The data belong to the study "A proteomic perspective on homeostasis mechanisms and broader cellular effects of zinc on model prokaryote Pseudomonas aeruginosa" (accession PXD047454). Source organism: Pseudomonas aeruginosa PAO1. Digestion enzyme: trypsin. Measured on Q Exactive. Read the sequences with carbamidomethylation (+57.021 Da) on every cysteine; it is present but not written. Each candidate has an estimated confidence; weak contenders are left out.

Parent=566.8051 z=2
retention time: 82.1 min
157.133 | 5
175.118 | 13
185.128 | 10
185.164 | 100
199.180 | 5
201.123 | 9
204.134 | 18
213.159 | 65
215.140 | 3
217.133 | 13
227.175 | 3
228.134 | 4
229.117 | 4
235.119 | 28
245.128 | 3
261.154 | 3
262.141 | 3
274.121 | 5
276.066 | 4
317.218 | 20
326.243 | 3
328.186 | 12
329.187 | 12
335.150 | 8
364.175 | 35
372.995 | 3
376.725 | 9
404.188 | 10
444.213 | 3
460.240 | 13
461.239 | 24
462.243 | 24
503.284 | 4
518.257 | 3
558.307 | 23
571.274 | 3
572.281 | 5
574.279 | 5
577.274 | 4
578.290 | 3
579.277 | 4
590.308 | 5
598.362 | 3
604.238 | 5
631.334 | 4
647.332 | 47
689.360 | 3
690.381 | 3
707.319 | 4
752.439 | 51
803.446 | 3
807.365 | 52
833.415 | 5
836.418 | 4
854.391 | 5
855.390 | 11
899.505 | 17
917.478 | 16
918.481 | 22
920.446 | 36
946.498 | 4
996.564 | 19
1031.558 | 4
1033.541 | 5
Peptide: VLLCGSGELGK
Match confidence: near certain, 99%
Modified residues: only the fixed ones | Chemical formula: C48H85N13O16S | Mass error: -0.1 ppm | Matched intensity: 44% | Bond coverage: 8 of 10 | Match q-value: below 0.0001 | Residues whose order the peaks leave open: G7-E8, G10-K11
Labelled peaks:
ion	m/z
a2+	185.164
int(LL-CO)	199.180
y2+	204.134
b2+	213.159
int(LL)	227.175
int(LC)	274.121
y3+	317.218
b3+	326.243
y8++	404.188
y5+	503.284
y6+	590.308
y7+	647.332
y8+	807.365
y9+	920.446
y10+	1033.541